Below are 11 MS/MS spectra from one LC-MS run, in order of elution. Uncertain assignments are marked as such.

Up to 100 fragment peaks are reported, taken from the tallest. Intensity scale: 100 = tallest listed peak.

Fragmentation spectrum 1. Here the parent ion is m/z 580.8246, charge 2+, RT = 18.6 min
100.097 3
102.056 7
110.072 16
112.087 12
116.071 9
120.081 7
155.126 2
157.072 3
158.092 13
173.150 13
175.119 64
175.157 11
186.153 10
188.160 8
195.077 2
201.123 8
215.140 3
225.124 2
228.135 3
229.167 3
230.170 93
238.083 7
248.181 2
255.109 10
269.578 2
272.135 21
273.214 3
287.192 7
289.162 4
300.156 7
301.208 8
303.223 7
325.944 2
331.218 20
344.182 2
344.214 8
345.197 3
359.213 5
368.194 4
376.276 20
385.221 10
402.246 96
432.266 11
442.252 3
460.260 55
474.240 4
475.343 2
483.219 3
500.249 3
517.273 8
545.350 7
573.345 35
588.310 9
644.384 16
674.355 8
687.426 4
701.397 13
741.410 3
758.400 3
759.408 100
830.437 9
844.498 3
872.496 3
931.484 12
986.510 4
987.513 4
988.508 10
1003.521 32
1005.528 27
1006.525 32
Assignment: [+229.1629]-TEIADLNR
Estimated probability: 99%
Could also be: none close
Mods: a TMT 6/10/11-plex tag on the N-terminus; Mass error: -4.6 ppm
Peak assignments:
175.119  y1
289.162  y2
402.246  y3
517.273  y4
588.310  y5
701.397  y6
830.437  y7
331.218  b1
460.260  b2
573.345  b3
644.384  b4
759.408  b5
872.496  b6
158.092  y1-NH3
272.135  y2-NH3
385.221  y3-NH3
500.249  y4-NH3
442.252  b2-H2O
303.223  a1
432.266  a2
545.350  a3
844.498  a6
228.135  int. LN
300.156  int. IAD
102.056  imm E
112.087  imm R-NH3
230.170  whole tag

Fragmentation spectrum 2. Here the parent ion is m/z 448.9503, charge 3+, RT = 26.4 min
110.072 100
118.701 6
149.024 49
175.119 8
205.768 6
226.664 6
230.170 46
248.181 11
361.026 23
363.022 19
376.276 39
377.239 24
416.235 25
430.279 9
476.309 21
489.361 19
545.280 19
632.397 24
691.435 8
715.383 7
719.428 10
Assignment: [+229.1629]-FVVGSHIK[+229.1629]
Estimated probability: 99%
Could also be: none close
Mods: a TMT 6/10/11-plex tag on the N-terminus and a TMT 6/10/11-plex tag on K8; Mass error: -3.0 ppm
Peak assignments:
376.276  y1
489.361  y2
377.239  b1
476.309  b2
632.397  b4
719.428  b5
691.435  a5
110.072  imm H
230.170  whole tag

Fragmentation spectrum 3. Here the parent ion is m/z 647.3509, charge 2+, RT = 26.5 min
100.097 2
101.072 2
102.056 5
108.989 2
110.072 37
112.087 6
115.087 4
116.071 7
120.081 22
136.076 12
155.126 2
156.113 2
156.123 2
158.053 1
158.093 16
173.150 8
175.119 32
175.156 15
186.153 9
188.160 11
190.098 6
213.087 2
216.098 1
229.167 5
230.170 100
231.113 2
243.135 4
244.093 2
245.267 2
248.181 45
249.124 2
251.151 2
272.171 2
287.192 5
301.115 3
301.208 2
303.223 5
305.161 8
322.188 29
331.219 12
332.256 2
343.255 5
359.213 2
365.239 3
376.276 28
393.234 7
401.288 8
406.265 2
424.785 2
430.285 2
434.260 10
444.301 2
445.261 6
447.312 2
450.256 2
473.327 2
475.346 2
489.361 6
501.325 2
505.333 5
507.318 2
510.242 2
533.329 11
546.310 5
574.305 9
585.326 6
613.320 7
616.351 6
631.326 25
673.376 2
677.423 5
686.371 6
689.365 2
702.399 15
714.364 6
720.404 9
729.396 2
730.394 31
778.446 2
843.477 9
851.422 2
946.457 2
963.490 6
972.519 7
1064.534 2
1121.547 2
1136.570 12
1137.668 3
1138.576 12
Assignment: [+229.1629]-TNEGVIEFR
Estimated probability: 99%
Could also be: none close
Mods: a TMT 6/10/11-plex tag on the N-terminus; Mass error: -4.3 ppm
Peak assignments:
175.119  y1
322.188  y2
720.404  y6
963.490  y8
331.219  b1
445.261  b2
574.305  b3
631.326  b4
730.394  b5
843.477  b6
972.519  b7
158.093  y1-NH3
305.161  y2-NH3
702.399  y6-H2O
946.457  y8-NH3
613.320  b4-H2O
303.223  a1
546.310  a3
301.115  int. NEG
102.056  imm E
112.087  imm R-NH3
120.081  imm F
230.170  whole tag

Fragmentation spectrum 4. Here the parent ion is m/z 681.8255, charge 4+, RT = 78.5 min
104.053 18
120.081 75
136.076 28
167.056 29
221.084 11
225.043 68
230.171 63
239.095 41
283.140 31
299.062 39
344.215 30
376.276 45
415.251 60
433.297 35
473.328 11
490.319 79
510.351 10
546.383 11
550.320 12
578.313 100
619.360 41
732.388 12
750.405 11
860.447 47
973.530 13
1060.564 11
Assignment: [+229.1629]-NAYPGQISSNMFC[+57.0215]AGFMEGGK[+229.1629]
Estimated probability: 99%
Could also be: none close
Mods: a TMT 6/10/11-plex tag on the N-terminus, carbamidomethylation on C13 and a TMT 6/10/11-plex tag on K21; Mass error: -6.7 ppm
Peak assignments:
376.276  y1
433.297  y2
490.319  y3
619.360  y4
750.405  y5
344.215  b1
415.251  b2
578.313  b3
732.388  b5
860.447  b6
973.530  b7
1060.564  b8
550.320  a3
283.140  int. PGQ
104.053  imm M
120.081  imm F
136.076  imm Y
230.171  whole tag

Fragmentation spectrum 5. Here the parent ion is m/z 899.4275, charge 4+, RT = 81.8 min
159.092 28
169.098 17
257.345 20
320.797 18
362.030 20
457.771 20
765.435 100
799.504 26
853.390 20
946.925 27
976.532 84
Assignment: [+229.1629]-K[+229.1629]PDDWDEDMDGEWEPAMIPNPEYK[+229.1629]
Estimated probability: 60%
Could also be: none of these 40%
Peak assignments:
765.435  y4
976.532  y6
799.504  b3
457.771  b4++
853.390  b10++
169.098  int. PA
159.092  imm W

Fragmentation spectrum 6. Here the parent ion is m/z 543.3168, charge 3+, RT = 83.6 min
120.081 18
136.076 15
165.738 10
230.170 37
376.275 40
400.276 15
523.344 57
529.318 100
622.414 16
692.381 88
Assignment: [+229.1629]-VAEYVQSVFK[+229.1629]
Estimated probability: 99%
Could also be: none close
Mods: a TMT 6/10/11-plex tag on the N-terminus and a TMT 6/10/11-plex tag on K10; Mass error: -6.2 ppm
Peak assignments:
376.275  y1
523.344  y2
622.414  y3
400.276  b2
529.318  b3
692.381  b4
120.081  imm F
136.076  imm Y
230.170  whole tag

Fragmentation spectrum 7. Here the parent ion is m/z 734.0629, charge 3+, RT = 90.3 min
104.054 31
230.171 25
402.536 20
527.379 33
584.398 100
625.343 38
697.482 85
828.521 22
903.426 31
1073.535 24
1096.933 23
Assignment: [+229.1629]-VVVGLMMPAAVYDAHELR
Estimated probability: 90%
Could also be: none close
Mods: a TMT 6/10/11-plex tag on the N-terminus; Mass error: -3.6 ppm
Peak assignments:
625.343  y5
903.426  y7
1073.535  y9
527.379  b3
584.398  b4
697.482  b5
828.521  b6
104.054  imm M
230.171  whole tag

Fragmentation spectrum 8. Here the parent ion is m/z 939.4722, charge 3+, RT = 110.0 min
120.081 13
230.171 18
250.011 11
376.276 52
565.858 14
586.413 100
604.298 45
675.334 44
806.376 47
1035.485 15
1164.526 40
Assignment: [+229.1629]-MQDAMTQEVSDIFSDTTTPIK[+229.1629]
Estimated probability: 90%
Could also be: none close
Mods: a TMT 6/10/11-plex tag on the N-terminus and a TMT 6/10/11-plex tag on K21; Mass error: -2.8 ppm
Peak assignments:
376.276  y1
586.413  y3
604.298  b3
675.334  b4
806.376  b5
1035.485  b7
1164.526  b8
120.081  imm F
230.171  whole tag

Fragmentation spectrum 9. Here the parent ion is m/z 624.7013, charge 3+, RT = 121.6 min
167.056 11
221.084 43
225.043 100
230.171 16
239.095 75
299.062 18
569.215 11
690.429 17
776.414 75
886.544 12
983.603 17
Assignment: [+229.1629]-FLGNDIPPVFAIIAR
Estimated probability: 45%
Could also be: [+229.1629]-FLGNDLPPVFAIIAR 45%
I/L variants: identical fragment masses.
Peak assignments for the first candidate:
690.429  y6
886.544  y8
983.603  y9
776.414  b5
230.171  whole tag

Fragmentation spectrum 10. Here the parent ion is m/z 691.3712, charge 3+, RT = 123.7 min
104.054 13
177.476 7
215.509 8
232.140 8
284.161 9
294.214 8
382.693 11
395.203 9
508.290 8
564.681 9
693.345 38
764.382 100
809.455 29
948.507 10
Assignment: [+229.1629]-SMTSGAIAAMLSTILYGR
Estimated probability: 90%
Could also be: none close
Mods: a TMT 6/10/11-plex tag on the N-terminus; Mass error: -4.4 ppm
Peak assignments:
232.140  y2
395.203  y3
508.290  y4
809.455  y7
693.345  b5
764.382  b6
948.507  b8
104.054  imm M

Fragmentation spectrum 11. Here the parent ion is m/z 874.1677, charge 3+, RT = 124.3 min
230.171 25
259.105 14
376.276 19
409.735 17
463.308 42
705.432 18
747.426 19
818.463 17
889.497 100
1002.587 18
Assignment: [+229.1629]-FLEQAAIENLPTFLVELSK[+229.1629]
Estimated probability: 90%
Could also be: none close
Mods: a TMT 6/10/11-plex tag on the N-terminus and a TMT 6/10/11-plex tag on K19; Mass error: -4.4 ppm
Peak assignments:
376.276  y1
463.308  y2
705.432  y4
747.426  b4
818.463  b5
889.497  b6
1002.587  b7
230.171  whole tag

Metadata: The sample comes from Danio rerio. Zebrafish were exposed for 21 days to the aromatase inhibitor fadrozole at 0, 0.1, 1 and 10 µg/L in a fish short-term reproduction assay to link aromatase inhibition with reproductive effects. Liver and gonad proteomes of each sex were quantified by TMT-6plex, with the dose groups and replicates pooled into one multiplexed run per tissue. Cleaved with trypsin. The instrument was Q Exactive.